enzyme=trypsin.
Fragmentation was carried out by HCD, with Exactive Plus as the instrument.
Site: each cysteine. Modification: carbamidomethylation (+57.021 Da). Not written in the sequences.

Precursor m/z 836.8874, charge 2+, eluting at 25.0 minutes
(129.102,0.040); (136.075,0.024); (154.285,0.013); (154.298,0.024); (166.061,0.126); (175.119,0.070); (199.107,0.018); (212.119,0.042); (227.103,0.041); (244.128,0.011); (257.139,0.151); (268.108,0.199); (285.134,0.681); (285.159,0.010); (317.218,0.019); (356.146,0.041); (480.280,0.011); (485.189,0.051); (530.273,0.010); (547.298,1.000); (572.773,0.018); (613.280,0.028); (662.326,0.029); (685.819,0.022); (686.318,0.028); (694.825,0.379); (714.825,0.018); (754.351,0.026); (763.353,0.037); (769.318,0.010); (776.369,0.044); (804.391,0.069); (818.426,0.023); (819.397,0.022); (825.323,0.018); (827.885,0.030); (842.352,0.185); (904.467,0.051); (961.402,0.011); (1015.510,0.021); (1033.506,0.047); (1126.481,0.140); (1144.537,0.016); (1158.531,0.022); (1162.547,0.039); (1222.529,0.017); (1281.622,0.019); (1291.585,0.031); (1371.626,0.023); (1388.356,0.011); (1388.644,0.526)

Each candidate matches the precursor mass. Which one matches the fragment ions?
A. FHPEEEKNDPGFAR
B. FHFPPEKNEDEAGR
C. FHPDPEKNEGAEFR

FHPEEEKNDPGFAR, candidate A. Matched b and y ions: 14 for A, 7 for B and 7 for C.

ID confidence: 99%
Peak identities: {"y5": 547.298, "b2": 285.134, "y12": 1388.644, "y12(2+)": 694.825, "a2": 257.139, "b9": 1126.481, "y1": 175.119, "y8": 904.467, "PEEE internal": 485.189, "y9": 1033.506, "y7": 776.369, "PEE internal": 356.146, "PE internal": 227.103, "y10": 1162.547, "y13(2+)": 763.353, "y11": 1291.585, "prec-H2O(2+)": 827.885, "y6": 662.326, "PEEEK internal": 613.280, "y12-NH3(2+)": 686.318, "y13-H2O(2+)": 754.351, "y12-NH3": 1371.626, "y12-H2O(2+)": 685.819, "PE-CO internal": 199.107, "y10-H2O(2+)": 572.773, "y10-H2O": 1144.537, "y5-NH3": 530.273, "b6": 769.318}